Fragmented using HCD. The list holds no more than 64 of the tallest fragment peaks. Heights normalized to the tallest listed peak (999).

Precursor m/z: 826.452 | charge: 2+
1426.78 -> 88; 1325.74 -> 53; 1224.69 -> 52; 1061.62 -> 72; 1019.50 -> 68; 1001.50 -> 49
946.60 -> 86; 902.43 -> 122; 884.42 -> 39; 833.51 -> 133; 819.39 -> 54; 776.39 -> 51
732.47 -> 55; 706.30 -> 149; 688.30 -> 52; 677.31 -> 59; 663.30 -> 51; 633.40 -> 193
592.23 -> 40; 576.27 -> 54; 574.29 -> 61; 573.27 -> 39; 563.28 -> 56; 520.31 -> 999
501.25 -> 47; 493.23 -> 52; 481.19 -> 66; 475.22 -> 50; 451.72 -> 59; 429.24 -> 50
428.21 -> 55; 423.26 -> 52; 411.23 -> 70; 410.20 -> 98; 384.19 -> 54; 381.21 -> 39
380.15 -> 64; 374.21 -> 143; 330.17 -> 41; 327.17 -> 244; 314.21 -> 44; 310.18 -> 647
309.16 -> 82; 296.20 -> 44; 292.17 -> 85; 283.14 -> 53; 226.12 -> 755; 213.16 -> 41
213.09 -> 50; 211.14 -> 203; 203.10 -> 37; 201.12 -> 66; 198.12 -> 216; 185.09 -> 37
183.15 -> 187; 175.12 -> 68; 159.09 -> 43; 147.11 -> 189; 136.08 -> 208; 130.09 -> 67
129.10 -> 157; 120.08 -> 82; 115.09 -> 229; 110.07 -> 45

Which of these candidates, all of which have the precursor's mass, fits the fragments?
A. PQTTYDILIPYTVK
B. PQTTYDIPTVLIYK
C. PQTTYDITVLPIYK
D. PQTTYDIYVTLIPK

Chosen: C (PQTTYDITVLPIYK). The b and y ion matches total 12 for A, 14 for B, 18 for C and 12 for D.

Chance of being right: 0.99
Fragment ions: y(1)-18 (129.10), y(1)-17 (130.09), immonium Y (136.08), y(1) (147.11), int(LP-28) (183.15), int(TT-18) (185.09), a(2) (198.12), int(TV) (201.12), int(TT) (203.10), int(LP) (211.14), int(VL) (213.16), b(2) (226.12), y(2)-18 (292.17), int(ITV-18) (296.20), b(3)-18 (309.16), y(2) (310.18), int(ITV) (314.21), b(3) (327.17), int(DIT) (330.17), int(PIY) (374.21), int(TYD) (380.15), b(4)-18 (410.20), y(3) (423.26), b(4) (428.21), int(DITV) (429.24), int(TTYD) (481.19), int(TYDI) (493.23), y(4) (520.31), b(5)-18 (573.27), y(5) (633.40), b(6)-18 (688.30), b(6) (706.30), y(6) (732.47), b(7) (819.39), y(7) (833.51), b(8)-18 (902.43), y(8) (946.60), b(9)-18 (1001.50), b(9) (1019.50), y(9) (1061.62), y(10) (1224.69), y(11) (1325.74), y(12) (1426.78)